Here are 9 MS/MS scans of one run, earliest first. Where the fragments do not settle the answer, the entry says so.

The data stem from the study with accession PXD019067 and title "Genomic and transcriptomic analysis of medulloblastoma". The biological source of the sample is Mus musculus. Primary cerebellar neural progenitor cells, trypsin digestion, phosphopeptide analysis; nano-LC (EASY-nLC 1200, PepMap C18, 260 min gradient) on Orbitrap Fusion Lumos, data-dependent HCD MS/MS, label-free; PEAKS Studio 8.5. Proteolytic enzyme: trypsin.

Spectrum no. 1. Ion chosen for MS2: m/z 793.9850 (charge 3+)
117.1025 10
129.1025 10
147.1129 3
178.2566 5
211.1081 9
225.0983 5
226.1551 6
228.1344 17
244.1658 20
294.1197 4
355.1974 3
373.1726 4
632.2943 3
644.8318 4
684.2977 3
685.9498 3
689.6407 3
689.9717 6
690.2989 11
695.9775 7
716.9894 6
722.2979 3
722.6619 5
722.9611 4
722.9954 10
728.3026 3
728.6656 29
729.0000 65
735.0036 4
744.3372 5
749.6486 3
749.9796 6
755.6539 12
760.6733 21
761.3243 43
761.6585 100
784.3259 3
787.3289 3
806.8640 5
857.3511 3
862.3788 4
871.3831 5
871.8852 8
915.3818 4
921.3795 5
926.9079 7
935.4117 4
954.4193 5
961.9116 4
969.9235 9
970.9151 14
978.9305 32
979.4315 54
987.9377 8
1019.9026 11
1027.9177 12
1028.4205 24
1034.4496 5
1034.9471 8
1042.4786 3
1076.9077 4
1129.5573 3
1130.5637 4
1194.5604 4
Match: VQS(+79.97)QEETRSDEEDRAS(+79.97)EPK
Confidence in the match: 0.55
Could also be: VQS(+79.97)QEETRS(+79.97)DEEDRASEPK 0.15; VQSQEETRS(+79.97)DEEDRAS(+79.97)EPK 0.10; VQS(+79.97)QEET(+79.97)RSDEEDRASEPK 0.05
Taxon: Mus musculus
Ions assigned for the first candidate: 129.10 = y(1)-H2O, 147.11 = y(1), 211.11 = b(2)-NH3, 226.16 = y(2)-H2O, 228.13 = b(2), 244.17 = y(2), 355.20 = y(3)-H2O, 761.32 = prec-H3PO4+++, 761.66 = prec-H3PO4+++ isotope, 871.89 = b(15)-H3PO4++, 1019.90 = b(17)-H3PO4++, 1027.92 = y(17)-H3PO4++, 1028.42 = y(17)-H3PO4++ isotope, 1042.48 = y(9)-H3PO4, 1076.91 = y(17)++

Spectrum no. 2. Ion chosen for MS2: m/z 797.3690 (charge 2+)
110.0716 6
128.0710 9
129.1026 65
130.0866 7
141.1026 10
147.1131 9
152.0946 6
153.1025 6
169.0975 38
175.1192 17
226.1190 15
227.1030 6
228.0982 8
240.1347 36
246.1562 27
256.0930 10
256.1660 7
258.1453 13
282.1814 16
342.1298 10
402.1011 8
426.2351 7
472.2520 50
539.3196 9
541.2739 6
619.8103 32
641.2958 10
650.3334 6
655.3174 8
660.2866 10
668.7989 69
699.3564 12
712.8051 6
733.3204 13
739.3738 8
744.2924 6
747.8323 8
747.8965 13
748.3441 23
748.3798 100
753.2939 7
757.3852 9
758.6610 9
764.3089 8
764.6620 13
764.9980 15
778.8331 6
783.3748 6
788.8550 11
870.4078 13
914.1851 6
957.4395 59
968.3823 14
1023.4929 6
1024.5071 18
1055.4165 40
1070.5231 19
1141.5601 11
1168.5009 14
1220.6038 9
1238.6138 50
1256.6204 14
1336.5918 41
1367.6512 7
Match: KEPAISSQNS(+79.97)PEAR
Confidence in the match: 0.99
Chemical formula: C62H105N20O27P | Error: +2.4 ppm | Cleavages seen: 9 of 13 | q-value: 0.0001 | Taxon: Mus musculus
Ions assigned: 141.10 = PA-CO internal, 169.10 = PA internal, 175.12 = y(1), 227.10 = EP internal, 240.13 = b(2)-H2O, 246.16 = y(2), 258.15 = b(2), 282.18 = PAI internal, 426.24 = b(4), 472.25 = y(4), 539.32 = b(5), 541.27 = y(5)-H3PO4, 619.81 = y(12)-H3PO4++, 655.32 = y(6)-H3PO4, 660.29 = y(12)-NH3++, 668.80 = y(12)++, 733.32 = y(13)++, 748.38 = prec-H3PO4++, 753.29 = y(6), 783.37 = y(7)-H3PO4, 788.86 = prec-NH3++, 870.41 = y(8)-H3PO4, 957.44 = y(9)-H3PO4, 968.38 = y(8), 1024.51 = b(10)-H3PO4, 1055.42 = y(9), 1070.52 = y(10)-H3PO4, 1141.56 = y(11)-H3PO4, 1168.50 = y(10), 1238.61 = y(12)-H3PO4, 1336.59 = y(12), 1367.65 = y(13)-H3PO4

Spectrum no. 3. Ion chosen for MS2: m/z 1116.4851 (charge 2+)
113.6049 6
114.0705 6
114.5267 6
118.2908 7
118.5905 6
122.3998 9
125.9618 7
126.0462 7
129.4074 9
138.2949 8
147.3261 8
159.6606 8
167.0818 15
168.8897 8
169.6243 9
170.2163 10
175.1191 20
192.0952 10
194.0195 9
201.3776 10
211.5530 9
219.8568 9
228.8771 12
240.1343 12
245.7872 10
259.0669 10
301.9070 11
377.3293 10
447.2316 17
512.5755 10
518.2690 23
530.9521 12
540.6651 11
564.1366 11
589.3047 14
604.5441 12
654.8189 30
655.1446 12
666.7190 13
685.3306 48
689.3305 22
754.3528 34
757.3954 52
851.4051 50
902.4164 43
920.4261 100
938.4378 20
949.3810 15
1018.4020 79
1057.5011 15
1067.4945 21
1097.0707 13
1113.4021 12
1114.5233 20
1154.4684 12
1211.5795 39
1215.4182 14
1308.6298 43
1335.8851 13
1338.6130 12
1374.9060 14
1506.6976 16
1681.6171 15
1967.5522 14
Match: ASVASDPES(+79.97)PPGGNEPAAASGQR
Confidence in the match: 0.95
Chemical formula: C87H139N28O39P | Error: +2.9 ppm | Cleavages seen: 9 of 22 | Taxon: Mus musculus
Ions assigned: 175.12 = y(1), 240.13 = b(3)-H2O, 447.23 = y(4), 518.27 = y(5), 589.30 = y(6), 654.82 = y(14)++, 689.33 = y(15)-H3PO4++, 757.40 = y(8), 1057.50 = y(11), 1067.49 = prec-H3PO4++, 1114.52 = y(12), 1211.58 = y(13), 1308.63 = y(14), 1506.70 = y(16)-H3PO4

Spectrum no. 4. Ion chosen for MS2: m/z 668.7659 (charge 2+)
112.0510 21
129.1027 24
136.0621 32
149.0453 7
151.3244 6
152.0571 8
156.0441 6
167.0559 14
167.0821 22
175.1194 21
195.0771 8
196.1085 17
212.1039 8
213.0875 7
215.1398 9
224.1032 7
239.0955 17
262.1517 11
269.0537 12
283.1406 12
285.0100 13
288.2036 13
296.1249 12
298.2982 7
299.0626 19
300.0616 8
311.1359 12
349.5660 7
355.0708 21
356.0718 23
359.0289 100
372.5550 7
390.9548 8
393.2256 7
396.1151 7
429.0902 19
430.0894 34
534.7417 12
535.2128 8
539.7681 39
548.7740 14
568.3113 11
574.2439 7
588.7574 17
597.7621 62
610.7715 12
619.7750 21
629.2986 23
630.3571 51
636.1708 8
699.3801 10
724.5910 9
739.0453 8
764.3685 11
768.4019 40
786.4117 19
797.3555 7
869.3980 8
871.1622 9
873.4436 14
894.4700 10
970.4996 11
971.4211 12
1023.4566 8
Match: TS(+79.97)PSSS(+79.97)PASLSR
Confidence in the match: 0.85
Could also be: T(+79.97)SPSSS(+79.97)PASLSR 0.15
Chemical formula: C47H83N15O26P2 | Error: +4.8 ppm | Cleavages seen: 6 of 11 | Taxon: Mus musculus
Ions assigned for the first candidate: 175.12 = y(1), 262.15 = y(2), 269.05 = b(2), 534.74 = y(10)++, 619.78 = prec-H3PO4++, 630.36 = y(6), 699.38 = y(7)-H3PO4, 786.41 = y(8)-H3PO4, 797.36 = y(7), 873.44 = y(9)-H3PO4, 970.50 = y(10)-H3PO4, 971.42 = y(9)

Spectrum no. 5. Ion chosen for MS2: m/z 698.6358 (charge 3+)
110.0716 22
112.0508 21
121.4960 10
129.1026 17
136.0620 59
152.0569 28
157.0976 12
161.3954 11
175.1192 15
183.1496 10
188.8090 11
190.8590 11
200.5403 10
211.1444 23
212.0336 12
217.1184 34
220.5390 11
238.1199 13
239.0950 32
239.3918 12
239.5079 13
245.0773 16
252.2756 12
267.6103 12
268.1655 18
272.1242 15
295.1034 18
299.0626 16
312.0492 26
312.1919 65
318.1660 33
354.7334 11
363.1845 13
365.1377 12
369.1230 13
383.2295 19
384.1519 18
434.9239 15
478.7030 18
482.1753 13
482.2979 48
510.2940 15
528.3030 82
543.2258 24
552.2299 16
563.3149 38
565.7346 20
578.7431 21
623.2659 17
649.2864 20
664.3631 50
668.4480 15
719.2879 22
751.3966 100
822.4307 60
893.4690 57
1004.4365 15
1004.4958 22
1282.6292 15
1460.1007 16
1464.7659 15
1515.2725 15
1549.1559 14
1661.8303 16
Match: GTS(+79.97)RPGT(+79.97)PSAEAASTSSTLR
Confidence in the match: 0.45
Could also be: GT(+79.97)SRPGT(+79.97)PSAEAASTSSTLR 0.35
Ions assigned for the first candidate: 175.12 = y(1), 272.12 = AEA internal, 482.18 = b(4), 552.23 = b(11)-H3PO4++, 563.31 = y(5), 623.27 = b(13)-H3PO4++, 664.36 = y(6), 719.29 = b(7)-H3PO4, 751.40 = y(7), 822.43 = y(8), 893.47 = y(9), 1004.50 = y(10)-H2O

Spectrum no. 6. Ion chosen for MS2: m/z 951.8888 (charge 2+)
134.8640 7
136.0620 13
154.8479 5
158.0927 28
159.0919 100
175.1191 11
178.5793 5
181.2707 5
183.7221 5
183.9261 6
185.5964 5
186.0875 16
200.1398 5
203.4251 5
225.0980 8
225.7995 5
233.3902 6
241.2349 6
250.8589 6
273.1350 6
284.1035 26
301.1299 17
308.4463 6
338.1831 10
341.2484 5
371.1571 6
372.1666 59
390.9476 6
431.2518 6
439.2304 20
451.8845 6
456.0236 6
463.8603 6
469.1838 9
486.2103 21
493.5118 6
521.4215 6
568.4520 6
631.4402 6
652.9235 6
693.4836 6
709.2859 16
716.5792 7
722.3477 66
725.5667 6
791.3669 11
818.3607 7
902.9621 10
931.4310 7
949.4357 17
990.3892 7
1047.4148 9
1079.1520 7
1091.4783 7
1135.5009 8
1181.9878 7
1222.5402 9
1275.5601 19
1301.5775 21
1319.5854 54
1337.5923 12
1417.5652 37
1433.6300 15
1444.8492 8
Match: NAWNPSGEGTS(+79.97)PGETYR
Confidence in the match: 0.98
Chemical formula: C77H112N23O32P | Error: +2.6 ppm | Cleavages seen: 9 of 16 | Taxon: Mus musculus
Ions assigned: 158.09 = a(2), 159.09 = imm(W), 175.12 = y(1), 186.09 = b(2), 273.14 = WN-CO internal, 301.13 = WN internal, 338.18 = y(2), 371.16 = PSGE internal, 372.17 = b(3), 439.23 = y(3), 469.18 = b(4)-NH3, 486.21 = b(4), 709.29 = y(13)++, 722.35 = y(6), 791.37 = y(7)-H3PO4, 949.44 = y(9)-H3PO4, 990.39 = y(8), 1047.41 = y(9), 1135.50 = y(11)-H3PO4, 1222.54 = y(12)-H3PO4, 1319.59 = y(13)-H3PO4, 1417.57 = y(13), 1433.63 = y(14)-H3PO4

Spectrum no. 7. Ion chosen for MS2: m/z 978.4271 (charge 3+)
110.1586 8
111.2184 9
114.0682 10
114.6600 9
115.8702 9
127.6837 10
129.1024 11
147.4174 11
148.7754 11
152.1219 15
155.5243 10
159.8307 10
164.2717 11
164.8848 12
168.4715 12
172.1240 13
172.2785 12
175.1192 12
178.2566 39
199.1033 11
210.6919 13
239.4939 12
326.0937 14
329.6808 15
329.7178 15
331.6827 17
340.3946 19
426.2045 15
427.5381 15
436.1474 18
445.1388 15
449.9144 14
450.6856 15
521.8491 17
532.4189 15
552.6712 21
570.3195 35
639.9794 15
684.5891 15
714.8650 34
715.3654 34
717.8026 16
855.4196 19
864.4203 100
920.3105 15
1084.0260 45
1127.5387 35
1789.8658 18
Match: (-17.03)-QS(+79.97)SGEQSPDGGLPSDSSDGQGERPLNLR
Confidence in the match: 0.30
Could also be: (-17.03)-QSS(+79.97)GEQSPDGGLPSDSSDGQGERPLNLR 0.25
Ions assigned for the first candidate: 175.12 = y(1), 570.32 = y(10)++, 714.87 = y(13)++, 715.37 = y(13)++ isotope, 855.42 = y(16)-H2O++, 864.42 = y(16)++, 1084.03 = y(21)++, 1127.54 = y(22)++

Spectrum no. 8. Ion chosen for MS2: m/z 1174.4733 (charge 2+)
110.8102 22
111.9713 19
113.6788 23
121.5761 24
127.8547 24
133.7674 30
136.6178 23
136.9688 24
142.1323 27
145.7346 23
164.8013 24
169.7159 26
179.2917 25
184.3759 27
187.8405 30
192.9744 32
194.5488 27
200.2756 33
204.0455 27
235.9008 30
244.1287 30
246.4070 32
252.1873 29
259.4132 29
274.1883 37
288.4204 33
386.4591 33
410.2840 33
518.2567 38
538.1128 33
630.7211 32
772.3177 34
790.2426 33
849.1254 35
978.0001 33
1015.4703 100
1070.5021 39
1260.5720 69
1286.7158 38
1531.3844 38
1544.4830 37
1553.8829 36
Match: S(+79.97)LSNS(+79.97)NPDISGTPTSPDDEVR
Confidence in the match: 0.40
Could also be: S(+79.97)LS(+79.97)NSNPDISGTPTSPDDEVR 0.15; SLS(+79.97)NS(+79.97)NPDISGTPTSPDDEVR 0.05
Ions assigned for the first candidate: 274.19 = y(2), 518.26 = y(4), 1015.47 = y(9), 1260.57 = y(12)

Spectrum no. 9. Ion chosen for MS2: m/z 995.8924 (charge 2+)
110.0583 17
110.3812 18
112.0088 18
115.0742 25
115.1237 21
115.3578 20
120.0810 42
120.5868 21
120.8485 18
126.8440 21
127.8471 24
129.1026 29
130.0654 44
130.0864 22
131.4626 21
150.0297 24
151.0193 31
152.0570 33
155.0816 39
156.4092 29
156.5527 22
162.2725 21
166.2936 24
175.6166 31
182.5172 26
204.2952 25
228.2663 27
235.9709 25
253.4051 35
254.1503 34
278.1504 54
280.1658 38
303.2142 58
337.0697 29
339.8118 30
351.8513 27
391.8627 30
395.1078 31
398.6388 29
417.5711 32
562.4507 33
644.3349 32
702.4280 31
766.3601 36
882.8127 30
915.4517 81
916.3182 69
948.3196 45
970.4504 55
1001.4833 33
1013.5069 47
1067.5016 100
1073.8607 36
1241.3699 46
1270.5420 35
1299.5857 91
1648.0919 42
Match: ESS(+79.97)PLYS(+79.97)PGFSDSTSAAK
Confidence in the match: 0.45
Could also be: ES(+79.97)SPLYS(+79.97)PGFSDSTSAAK 0.15
Ions assigned for the first candidate: 120.08 = imm(F), 129.10 = y(1)-H2O, 130.09 = y(1)-NH3, 766.36 = y(8), 970.45 = y(10), 1067.50 = y(11), 1299.59 = y(13)-H3PO4